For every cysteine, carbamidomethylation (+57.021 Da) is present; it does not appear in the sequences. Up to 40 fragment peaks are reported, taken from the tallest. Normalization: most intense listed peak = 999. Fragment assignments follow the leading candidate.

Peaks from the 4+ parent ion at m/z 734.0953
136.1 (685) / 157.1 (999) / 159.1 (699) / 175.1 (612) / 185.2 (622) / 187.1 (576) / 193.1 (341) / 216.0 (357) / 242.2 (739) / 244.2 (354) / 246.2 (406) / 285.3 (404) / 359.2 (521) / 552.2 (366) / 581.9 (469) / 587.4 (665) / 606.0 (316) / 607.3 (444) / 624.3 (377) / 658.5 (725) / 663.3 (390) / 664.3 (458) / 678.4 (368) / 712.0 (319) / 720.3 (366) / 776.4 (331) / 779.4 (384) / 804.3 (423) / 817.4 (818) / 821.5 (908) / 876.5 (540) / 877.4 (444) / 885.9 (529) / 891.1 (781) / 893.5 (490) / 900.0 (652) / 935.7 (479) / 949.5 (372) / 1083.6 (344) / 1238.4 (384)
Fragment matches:
- 175.1: y1+
- 246.2: y2+
- 359.2: y3+
- 587.4: y5+
- 658.5: y6+
- 821.5: y7+
- 949.5: y8+
- 1238.4: b12+
- 712.0: b14++
- 900.0: b18++
- 157.1: y1-H2O+
- 136.1: immonium Y
Candidate: RPGESDGACNGHPSAGTFVSQYAIDLAR (prob. 0.90)
Chemical formula: C123H189N39O43S | Calculated monoisotopic mass: 2932.3522 Da | Bond coverage: 10 of 27 | Precursor neutral mass: 2932.352 Da | Residues the ladder does not order: R1-H12, P13-S14, A15-F18, V19-S20, I24-D25

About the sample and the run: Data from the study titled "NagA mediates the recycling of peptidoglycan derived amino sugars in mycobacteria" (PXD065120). Sampled organism(s): Mycolicibacterium smegmatis. Conditions of this sample: material: whole cells; medium: Middlebrook 7H9; time: mid-exponential phase (OD600 0.8); genotype: nagA deletion mutant. The proteins underwent trypsin digestion. Source instrument: Orbitrap Fusion. Fragments were measured at unit resolution, so match them within 0.5 m/z.